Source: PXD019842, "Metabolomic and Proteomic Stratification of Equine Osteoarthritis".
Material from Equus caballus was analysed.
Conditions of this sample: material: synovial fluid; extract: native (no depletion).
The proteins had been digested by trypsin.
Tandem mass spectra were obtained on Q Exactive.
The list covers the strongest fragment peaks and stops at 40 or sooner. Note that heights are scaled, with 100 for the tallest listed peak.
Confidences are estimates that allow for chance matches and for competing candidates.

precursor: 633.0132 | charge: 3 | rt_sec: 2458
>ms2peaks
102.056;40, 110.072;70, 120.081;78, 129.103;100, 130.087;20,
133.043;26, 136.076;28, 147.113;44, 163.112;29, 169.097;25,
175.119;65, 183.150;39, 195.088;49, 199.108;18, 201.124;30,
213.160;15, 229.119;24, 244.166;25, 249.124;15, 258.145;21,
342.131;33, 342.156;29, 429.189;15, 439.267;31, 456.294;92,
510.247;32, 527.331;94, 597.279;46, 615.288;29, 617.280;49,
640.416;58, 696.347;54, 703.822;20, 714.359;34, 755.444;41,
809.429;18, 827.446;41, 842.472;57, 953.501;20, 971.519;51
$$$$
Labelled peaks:
y1: 175.12
y4: 456.29
y5: 527.33
y6: 640.42
y7: 755.44
y8: 842.47
y9: 971.52
b2: 195.09
b3: 342.16
b4: 429.19
b6: 615.29
b7: 714.36
b8: 827.45
y4-NH3: 439.27
y9-H2O: 953.50
b5-H2O: 510.25
b6-H2O: 597.28
b7-H2O: 696.35
b8-H2O: 809.43
int AP: 169.10
int VE-CO: 201.12
int VL: 213.16
int VE: 229.12
imm(E): 102.06
imm(H): 110.07
imm(F): 120.08
Peptide matches:
  GHFSVSVLVESDIAPIAR: confident
Calculated monoisotopic mass: 1896.0105 Da
Precursor error: +3.8 ppm
Protein: Alpha-2-macroglobulin (A2M, F6RI47)
Precursor neutral mass: 1896.018 Da